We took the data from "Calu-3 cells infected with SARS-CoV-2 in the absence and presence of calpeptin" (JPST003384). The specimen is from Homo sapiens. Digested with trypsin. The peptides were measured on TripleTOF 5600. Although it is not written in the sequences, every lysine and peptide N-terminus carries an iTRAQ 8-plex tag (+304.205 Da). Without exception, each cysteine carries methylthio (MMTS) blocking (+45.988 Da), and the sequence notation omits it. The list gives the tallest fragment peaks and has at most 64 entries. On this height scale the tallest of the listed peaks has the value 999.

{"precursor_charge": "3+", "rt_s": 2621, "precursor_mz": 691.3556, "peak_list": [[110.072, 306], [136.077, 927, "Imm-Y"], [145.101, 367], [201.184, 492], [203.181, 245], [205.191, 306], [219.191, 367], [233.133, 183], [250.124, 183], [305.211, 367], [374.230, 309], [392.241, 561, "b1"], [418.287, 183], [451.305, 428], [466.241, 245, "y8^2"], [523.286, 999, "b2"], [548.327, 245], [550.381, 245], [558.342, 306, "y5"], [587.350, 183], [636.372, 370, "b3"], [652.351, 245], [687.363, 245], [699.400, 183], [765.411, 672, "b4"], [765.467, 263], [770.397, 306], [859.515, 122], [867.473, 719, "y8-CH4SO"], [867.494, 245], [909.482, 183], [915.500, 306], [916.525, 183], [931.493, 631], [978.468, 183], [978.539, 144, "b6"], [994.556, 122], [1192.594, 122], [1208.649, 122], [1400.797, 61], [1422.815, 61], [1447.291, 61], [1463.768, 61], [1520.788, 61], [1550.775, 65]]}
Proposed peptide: SMLEVNYPM[Oxidation]ENGIVR - 98%
Elemental formula: C82[13C]7H146N23[15N]O28S2
Theoretical neutral mass: 2071.0385 Da
Precursor mass error: +3.1 ppm
Explained intensity: 37%
Cleavages seen: 7 of 14
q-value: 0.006
From protein: Actin-related protein 2 (ACTR2, P61160)
Species: Homo sapiens
Observed mass: 2071.045 Da